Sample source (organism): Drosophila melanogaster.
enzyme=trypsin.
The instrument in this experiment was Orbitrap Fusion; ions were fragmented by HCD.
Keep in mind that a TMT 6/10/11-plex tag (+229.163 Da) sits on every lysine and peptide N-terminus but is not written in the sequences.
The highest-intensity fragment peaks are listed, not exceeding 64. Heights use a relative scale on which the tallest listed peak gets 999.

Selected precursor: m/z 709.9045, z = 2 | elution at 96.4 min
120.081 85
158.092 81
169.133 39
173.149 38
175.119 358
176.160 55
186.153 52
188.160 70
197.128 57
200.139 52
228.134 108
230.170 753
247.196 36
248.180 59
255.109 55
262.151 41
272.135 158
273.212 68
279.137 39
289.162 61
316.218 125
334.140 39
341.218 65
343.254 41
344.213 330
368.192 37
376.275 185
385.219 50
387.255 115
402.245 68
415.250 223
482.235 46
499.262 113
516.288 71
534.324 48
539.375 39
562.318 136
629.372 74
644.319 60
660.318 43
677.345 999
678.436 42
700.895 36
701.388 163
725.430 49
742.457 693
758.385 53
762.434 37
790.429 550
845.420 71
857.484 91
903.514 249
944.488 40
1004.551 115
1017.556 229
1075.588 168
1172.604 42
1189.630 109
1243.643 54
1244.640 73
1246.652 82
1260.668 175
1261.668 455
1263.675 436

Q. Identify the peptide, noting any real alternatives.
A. NAFDLLNLNR - very high, 99%

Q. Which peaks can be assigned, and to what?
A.
mz,ion
120.081,Imm-F
158.092,y1-NH3+
175.119,y1+
200.139,internal LN-CO
228.134,internal LN
230.170,cleaved tag
272.135,y2-NH3+
289.162,y2+
316.218,a1+
334.140,internal AFD
341.218,internal LLN
344.213,b1+
385.219,y3-NH3+
387.255,a2+
402.245,y3+
415.250,b2+
499.262,y4-NH3+
516.288,y4+
534.324,a3+
562.318,b3+
629.372,y5+
660.318,b4-NH3+
677.345,b4+
700.895,prec-H2O++
701.388,prec-NH3++
725.430,y6-NH3+
742.457,y6+
762.434,a5+
790.429,b5+
857.484,y7+
903.514,b6+
1004.551,y8+
1017.556,b7+
1075.588,y9+

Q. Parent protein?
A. Integrator complex subunit 6 (IntS6, Q9W485), residues 97 to 106.

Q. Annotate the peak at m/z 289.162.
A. You are looking at y2+ at m/z 289.162, which corresponds to the last 2 residues (NR), charge 1+.